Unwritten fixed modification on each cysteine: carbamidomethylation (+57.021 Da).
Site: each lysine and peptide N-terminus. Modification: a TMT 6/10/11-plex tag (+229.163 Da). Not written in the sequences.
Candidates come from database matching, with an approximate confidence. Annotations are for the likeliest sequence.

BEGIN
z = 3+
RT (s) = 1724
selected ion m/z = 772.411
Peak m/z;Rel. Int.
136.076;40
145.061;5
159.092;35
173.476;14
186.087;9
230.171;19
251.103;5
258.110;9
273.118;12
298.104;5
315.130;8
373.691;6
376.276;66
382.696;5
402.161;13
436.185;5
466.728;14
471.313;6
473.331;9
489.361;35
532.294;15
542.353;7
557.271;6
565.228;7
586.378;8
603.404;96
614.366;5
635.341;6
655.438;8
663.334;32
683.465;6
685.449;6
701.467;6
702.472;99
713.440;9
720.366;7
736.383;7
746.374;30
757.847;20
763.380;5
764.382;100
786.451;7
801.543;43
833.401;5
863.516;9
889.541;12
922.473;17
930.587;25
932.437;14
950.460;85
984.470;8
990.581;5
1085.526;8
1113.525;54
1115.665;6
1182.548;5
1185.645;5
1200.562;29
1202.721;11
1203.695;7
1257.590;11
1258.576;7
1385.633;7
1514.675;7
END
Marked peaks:
y1+ +K	376.276
y2+ +L	489.361
y3+ +N	603.404
y4+ +V	702.472
y5+ +V	801.543
y6+ +E	930.587
y8+ +GQ	1115.665
b3+ +STN	532.294
b4+ +M	663.334
b5+ +T	764.382
b6+ +W	950.460
b7+ +Y	1113.525
b8+ +S	1200.562
b9+ +G	1257.590
b10+ +Q	1385.633
b11+ +E	1514.675
y3-NH3+	586.378
y4-NH3+	685.449
b5-H2O+	746.374
b8-H2O+	1182.548
a4+	635.341
a5+	736.383
a7+	1085.526
SG internal	145.061
GQ internal	186.087
YS internal	251.103
QE internal	258.110
SGQ internal	273.118
GQE internal	315.130
SGQE internal	402.161
YSGQ internal	436.185
Y immonium	136.076
W immonium	159.092
cleaved tag	230.171
Call: STNMTWYSGQEVVNLK, high
Theoretical neutral mass: 2314.2033 Da
Bond coverage: 13 of 15
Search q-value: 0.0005
Observed mass: 2314.211 Da

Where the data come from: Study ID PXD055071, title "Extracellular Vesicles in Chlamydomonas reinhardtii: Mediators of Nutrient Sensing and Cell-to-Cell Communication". Sample: Chlamydomonas reinhardtii. Experimental condition: material: extracellular vesicles from culture medium. Digestion was done with trypsin. Peptides were fragmented with HCD and the spectra were recorded on Orbitrap Fusion.